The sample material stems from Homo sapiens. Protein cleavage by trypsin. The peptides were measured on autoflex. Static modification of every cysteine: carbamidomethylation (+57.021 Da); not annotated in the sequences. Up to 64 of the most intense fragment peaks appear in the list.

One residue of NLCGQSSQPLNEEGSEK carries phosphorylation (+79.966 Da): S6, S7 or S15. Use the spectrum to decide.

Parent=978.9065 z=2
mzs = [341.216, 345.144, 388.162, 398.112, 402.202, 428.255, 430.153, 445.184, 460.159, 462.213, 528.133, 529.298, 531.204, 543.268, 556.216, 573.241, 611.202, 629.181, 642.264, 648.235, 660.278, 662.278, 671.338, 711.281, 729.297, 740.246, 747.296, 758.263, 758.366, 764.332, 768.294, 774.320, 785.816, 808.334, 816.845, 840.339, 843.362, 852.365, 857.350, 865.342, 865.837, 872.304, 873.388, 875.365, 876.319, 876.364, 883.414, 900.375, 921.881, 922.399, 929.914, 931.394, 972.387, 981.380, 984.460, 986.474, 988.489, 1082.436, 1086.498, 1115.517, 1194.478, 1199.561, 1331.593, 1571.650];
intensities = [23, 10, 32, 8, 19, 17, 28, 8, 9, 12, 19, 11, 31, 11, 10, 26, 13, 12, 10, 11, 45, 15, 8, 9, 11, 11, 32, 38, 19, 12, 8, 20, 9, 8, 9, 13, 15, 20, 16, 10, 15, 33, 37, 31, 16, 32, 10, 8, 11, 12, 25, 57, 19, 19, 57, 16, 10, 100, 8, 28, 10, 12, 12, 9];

Judged by y(6) at 758.263, y(7) at 872.304 and y(9) at 1082.436, the fit is to S15 and not to S7. y(6) at 758.263, y(7) at 872.304 and y(9) at 1082.436 will fit S15 but will not fit S6. It is on S15, making the peptide NLCGQSSQPLNEEGS(ph)EK.

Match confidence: near certain, 99%
Fragment assignments: 388.162 b(3), 402.202 y(4)-H3PO4, 430.153 internal-NEEG, 445.184 b(4), 556.216 b(5)-NH3, 573.241 b(5), 611.202 y(5)-H2O, 642.264 b(6)-H2O, 660.278 b(6), 729.297 b(7)-H2O, 740.246 y(6)-H2O, 747.296 b(7), 758.263 y(6), 774.320 y(7)-H3PO4, 857.350 b(8)-H2O, 865.342 y(15)++, 865.837 y(15)++ isotope, 872.304 y(7), 875.365 b(8), 876.364 b(8) isotope, 921.881 y(16)++, 929.914 p-H3PO4++, 984.460 y(9)-H3PO4, 1082.436 y(9), 1199.561 b(11)